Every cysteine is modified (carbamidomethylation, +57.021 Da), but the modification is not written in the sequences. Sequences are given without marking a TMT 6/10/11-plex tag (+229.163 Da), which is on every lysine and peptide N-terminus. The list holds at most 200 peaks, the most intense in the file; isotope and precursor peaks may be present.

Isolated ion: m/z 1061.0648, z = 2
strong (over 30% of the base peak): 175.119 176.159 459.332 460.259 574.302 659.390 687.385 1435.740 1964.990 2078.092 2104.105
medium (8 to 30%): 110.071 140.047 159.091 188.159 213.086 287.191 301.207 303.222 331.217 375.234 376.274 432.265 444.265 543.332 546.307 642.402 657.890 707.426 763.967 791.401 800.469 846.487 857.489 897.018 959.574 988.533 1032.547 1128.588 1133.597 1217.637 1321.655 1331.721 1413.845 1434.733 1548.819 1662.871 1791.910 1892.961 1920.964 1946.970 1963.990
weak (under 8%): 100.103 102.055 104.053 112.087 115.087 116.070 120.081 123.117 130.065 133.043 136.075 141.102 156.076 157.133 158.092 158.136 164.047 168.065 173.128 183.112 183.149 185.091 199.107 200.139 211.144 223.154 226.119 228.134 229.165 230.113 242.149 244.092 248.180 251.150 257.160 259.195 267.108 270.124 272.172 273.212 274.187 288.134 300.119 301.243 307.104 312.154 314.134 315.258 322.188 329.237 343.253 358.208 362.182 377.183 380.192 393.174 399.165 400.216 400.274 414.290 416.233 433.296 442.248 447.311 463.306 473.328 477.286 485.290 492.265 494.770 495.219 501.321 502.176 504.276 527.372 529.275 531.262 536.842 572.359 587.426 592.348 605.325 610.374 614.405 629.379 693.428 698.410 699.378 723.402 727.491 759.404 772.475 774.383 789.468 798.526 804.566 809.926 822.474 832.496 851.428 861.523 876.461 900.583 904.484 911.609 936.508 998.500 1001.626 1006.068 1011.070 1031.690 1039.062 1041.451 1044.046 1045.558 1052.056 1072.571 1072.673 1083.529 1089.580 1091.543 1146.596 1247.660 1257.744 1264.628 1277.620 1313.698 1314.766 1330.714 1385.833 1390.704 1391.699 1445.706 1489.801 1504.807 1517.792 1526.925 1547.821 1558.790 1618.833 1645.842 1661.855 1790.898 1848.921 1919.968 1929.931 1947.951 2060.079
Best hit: TENILGMTGALWTETVR [99%]
Modifications: only the fixed ones | Elemental formula: C90[13C]4H154N23[15N]O29S | Calculated mass: 2120.1139 Da | Precursor mass error: +0.5 ppm | Share of listed intensity explained: 36% | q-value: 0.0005 | Source protein: beta-N-acetylhexosaminidase (NEMVEDRAFT_v1g200451, A7RQ54) | Protein positions: 457-473 | Taxon: Nematostella vectensis
Ions assigned: imm(E) (102.06), imm(M) (104.05), imm(R-NH3) (112.09), y1-NH3+ (158.09), imm(W) (159.09), y1+ (175.12), TGA internal (230.11), GAL internal (242.15), y2-NH3+ (257.16), y2+ (274.19), a1+ (303.22), b1+ (331.22), y3-NH3+ (358.21), y3+ (375.23), a2+ (432.27), b2-H2O+ (442.25), b2+ (460.26), y4+ (504.28), a3+ (546.31), b3+ (574.30), y5+ (605.33), a4+ (659.39), b4+ (687.39), a5+ (772.48), y6-NH3+ (774.38), y6+ (791.40), b5+ (800.47), b6+ (857.49), y7+ (904.48), b7+ (988.53), y9+ (1032.55), prec-H2O++ (1052.06), b8+ (1089.58), b9-H2O+ (1128.59), y10+ (1133.60), b9+ (1146.60), b10+ (1217.64), y11+ (1264.63), b11-NH3+ (1313.70), y12+ (1321.66), b11+ (1330.71), y13+ (1434.73), y14+ (1547.82), y15+ (1661.86), y16+ (1790.90)

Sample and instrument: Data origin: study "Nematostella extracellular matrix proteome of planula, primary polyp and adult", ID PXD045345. This sample is of Nematostella vectensis origin. Sample conditions: material: decellularized mesoglea (extracellular matrix). Digestion: trypsin. Acquired on Q Exactive.